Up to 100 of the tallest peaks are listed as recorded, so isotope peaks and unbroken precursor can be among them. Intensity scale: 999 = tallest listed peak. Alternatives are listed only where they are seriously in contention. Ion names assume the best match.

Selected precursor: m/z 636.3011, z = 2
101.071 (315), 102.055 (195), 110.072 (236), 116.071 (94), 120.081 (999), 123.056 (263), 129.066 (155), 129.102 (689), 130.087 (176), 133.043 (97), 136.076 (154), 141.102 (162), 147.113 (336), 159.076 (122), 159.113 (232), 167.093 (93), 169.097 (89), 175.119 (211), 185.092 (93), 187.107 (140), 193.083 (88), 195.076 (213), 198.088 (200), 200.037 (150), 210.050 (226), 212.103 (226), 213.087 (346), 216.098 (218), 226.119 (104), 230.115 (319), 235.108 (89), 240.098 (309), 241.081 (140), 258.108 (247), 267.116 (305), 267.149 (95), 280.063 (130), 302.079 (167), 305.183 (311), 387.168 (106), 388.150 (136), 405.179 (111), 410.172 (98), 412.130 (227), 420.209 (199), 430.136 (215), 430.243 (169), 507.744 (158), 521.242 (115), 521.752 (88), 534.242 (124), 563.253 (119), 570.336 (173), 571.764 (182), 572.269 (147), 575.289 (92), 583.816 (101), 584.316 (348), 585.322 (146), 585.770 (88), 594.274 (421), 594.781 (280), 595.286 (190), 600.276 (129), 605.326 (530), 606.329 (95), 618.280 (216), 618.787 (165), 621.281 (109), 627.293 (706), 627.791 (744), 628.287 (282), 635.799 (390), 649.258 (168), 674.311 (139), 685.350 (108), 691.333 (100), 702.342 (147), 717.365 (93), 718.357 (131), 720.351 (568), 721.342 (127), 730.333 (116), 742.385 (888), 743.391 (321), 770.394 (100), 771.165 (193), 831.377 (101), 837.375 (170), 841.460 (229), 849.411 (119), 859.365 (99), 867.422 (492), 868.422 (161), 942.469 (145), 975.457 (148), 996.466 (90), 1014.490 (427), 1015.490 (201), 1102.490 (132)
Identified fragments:
101.071  a1
102.055  imm E
120.081  imm F
129.102  y1-H2O
130.087  y1-NH3
147.113  y1
159.076  int(GT)
230.115  a2
240.098  b2-H2O
241.081  b2-NH3
258.108  b2
305.183  y3
387.168  b3-H2O
388.150  b3-NH3
405.179  b3
410.172  int(FFD)
420.209  y4
507.744  y9(2+)
534.242  b4-H2O
563.253  b10(2+)
605.326  y6
606.329  y6 isotope
627.293  parent-H2O(2+)
627.791  parent-NH3(2+)
628.287  parent-NH3(2+) isotope
649.258  b5-H2O
702.342  y7-H2O
720.351  y7
849.411  y8-H2O
867.422  y8
868.422  y8 isotope
996.466  y9-H2O
1014.490  y9
1015.490  y9 isotope
Call: QEFFDGKDGTK 0.99
Chemical formula: C56H82N14O20; Monoisotopic mass: 1270.5830 Da; Precursor mass error: +3.7 ppm; Matched intensity: 45%; Bond coverage: 7 of 10; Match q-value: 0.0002; Source protein: Prolyl endopeptidase (TGGT1_286120, S7W343); Position in protein: 551-561; Observed mass: 1270.588 Da; Order not fixed by the main ion series: Q1-E2, G6-K7, G9-T10

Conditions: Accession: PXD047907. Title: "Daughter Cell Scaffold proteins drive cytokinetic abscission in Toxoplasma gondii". Species of origin: Toxoplasma gondii GT1. Sample details: material: tachyzoites. The peptides result from digestion with trypsin. Spectra from Q Exactive.